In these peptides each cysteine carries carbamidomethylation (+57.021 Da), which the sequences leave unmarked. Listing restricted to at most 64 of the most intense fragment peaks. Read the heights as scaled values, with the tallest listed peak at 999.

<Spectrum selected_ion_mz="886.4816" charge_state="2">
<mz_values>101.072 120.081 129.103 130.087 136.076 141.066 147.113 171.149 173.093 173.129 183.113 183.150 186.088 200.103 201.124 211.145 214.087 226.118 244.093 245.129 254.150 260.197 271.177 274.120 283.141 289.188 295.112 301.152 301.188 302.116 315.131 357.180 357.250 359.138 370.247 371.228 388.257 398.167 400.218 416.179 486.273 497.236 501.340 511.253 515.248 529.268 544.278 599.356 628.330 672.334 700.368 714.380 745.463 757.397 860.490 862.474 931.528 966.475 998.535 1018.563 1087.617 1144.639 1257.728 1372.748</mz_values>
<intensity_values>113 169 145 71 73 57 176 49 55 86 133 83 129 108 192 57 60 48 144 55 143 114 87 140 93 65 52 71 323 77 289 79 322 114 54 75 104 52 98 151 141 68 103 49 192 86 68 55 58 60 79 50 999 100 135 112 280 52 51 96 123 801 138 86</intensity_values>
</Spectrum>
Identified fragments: -
Leading candidate: not identified

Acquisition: The specimen is from Trypanosoma brucei. Sample details: material: cells; time: bloodstream form. Digestion was done with trypsin. Data acquired on Q Exactive. Note that fragments of known charge are reported as if singly charged.